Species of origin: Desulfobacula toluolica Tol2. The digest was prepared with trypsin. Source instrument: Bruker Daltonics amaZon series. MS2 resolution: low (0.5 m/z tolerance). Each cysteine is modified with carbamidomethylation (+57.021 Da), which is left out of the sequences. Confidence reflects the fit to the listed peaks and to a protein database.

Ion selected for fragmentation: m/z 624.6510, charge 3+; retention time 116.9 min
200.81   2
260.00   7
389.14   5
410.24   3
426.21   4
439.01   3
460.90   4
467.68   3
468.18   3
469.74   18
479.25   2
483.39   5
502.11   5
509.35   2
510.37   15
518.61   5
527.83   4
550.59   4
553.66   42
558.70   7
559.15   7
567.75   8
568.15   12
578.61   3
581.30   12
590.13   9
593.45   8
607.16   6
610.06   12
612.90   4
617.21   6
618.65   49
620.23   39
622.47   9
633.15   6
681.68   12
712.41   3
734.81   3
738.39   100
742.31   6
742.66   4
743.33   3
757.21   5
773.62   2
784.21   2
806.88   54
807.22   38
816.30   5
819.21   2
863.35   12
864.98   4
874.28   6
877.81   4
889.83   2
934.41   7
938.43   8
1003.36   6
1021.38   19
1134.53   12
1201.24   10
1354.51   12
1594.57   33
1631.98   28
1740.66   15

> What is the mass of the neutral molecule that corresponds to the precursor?
1870.931 Da, from (m/z − 1.00728) × 3.

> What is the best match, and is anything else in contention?
MKEEDWDSIIDIHLK
Match probability: 0.99

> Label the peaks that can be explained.
m/z 510.37: y4
m/z 738.39: y6
m/z 426.21: y7++
m/z 938.43: y8
m/z 469.74: y8++
m/z 620.23: y10++
m/z 1354.51: y11
m/z 742.31: y12++
m/z 1740.66: y14
m/z 581.30: y14+++
m/z 389.14: b3
m/z 633.15: b5
m/z 819.21: b6
m/z 410.24: b6++
m/z 934.41: b7
m/z 467.68: b7++
m/z 1021.38: b8
m/z 1134.53: b9
m/z 568.15: b9++
m/z 681.68: b11++
m/z 863.35: b14++
m/z 607.16: y5-H2O
m/z 460.90: y8-H2O++
m/z 1003.36: b8-H2O
m/z 502.11: b8-H2O++
m/z 558.70: b9-H2O++
m/z 806.88: y13++ or b13++
m/z 618.65: precursor-H2O+++

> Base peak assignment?
The peak at m/z 738.39 is the ion y6, which here means the last 6 residues (IDIHLK), charge 1+.

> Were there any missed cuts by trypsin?
1, namely after K2.

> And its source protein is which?
BzdZ: predicted dehydrogenase (bzdZ, K0NHX5), residues 102 to 116.